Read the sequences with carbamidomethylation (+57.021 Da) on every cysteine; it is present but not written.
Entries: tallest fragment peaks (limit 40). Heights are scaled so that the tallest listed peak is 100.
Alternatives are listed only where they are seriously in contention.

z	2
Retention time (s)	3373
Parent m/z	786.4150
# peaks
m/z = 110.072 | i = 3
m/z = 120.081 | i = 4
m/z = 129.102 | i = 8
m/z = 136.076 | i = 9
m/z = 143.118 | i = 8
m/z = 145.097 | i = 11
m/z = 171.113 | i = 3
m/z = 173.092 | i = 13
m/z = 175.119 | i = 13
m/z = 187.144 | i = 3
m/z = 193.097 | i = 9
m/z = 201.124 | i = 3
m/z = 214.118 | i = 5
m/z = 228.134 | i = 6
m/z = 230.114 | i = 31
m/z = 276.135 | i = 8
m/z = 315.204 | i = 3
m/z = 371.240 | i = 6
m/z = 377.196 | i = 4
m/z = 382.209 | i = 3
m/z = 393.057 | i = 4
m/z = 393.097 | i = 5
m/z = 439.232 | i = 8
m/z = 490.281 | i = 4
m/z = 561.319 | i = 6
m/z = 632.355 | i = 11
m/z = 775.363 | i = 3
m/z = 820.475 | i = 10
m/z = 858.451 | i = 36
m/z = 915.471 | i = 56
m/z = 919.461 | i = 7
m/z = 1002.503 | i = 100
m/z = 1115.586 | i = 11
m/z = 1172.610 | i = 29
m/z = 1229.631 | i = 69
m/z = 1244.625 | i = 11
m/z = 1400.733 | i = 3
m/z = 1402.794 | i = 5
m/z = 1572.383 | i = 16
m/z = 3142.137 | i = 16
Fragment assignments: {"175.119": "y1", "377.196": "y3", "490.281": "y4", "561.319": "y5", "632.355": "y6", "858.451": "y8", "915.471": "y9", "1002.503": "y10", "1115.586": "y11", "1172.610": "y12", "1229.631": "y13", "173.092": "b2", "230.114": "b3", "382.209": "b5-H2O", "439.232": "b6-H2O", "145.097": "a2", "143.118": "internal-GL-CO", "171.113": "internal-GL", "201.124": "internal-LS", "228.134": "internal-GLG"}
Top hit: TAGLGGLSGPEAALAMR
P(correct): 99%
PTMs: none
Formula: C66H114N20O22S
Mass error: +1.1 ppm
Share of listed intensity explained: 76%
Backbone bonds with an ion: 13 of 16
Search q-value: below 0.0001

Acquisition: The sample analysed here came from Schistosoma mansoni. Sample details: material: esophageal fragment; time: adult, 45 days after mouse infection. The protease used was trypsin.